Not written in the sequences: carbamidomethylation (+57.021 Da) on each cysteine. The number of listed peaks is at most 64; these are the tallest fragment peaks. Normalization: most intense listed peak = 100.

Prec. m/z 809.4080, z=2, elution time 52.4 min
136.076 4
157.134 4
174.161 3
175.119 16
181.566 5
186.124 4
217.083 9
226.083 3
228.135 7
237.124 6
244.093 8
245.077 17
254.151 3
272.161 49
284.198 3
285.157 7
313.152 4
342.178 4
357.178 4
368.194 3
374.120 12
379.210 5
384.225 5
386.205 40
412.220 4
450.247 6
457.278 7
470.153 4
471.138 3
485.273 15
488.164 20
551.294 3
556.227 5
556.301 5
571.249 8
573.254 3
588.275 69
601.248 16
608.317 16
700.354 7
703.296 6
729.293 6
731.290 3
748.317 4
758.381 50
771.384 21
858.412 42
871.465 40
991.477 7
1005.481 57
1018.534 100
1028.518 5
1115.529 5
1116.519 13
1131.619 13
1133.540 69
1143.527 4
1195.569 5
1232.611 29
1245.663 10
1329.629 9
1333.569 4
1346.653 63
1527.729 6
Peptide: TK[Acetyl]NVQFSYGTAGFR 99%
PTMs: acetylation on K2
Elemental formula: C73H108N20O22
Calculated mass: 1616.7947 Da
Error: +4.2 ppm
Explained intensity: 50%
From protein: Phosphoacetylglucosamine mutase (PCM1, P38628)
Location: 18-31
Organism: Saccharomyces cerevisiae
Order not shown by the fragments: T1-K2, G12-F13
Assignments: 136.076 (imm Y) | 175.119 (y1) | 228.135 (internal-VQ) | 254.151 (b2-H2O) | 272.161 (b2) | 285.157 (internal-K[Acetyl]N) | 342.178 (internal-NVQ) | 368.194 (b3-H2O) | 379.210 (y3) | 384.225 (internal-K[Acetyl]NV) | 386.205 (b3) | 450.247 (y4) | 457.278 (a4) | 485.273 (b4) | 551.294 (y5) | 608.317 (y6) | 771.384 (y7) | 858.412 (y8) | 1005.481 (y9) | 1115.529 (y10-H2O) | 1116.519 (y10-NH3) | 1133.540 (y10) | 1232.611 (y11) | 1329.629 (y12-NH3) | 1346.653 (y12)

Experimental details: Organism: Saccharomyces cerevisiae. Experimental condition: material: cells; medium: medium lacking leucine and uracil. Enzyme: trypsin. MS instrument: Orbitrap Eclipse | fragmentation: HCD.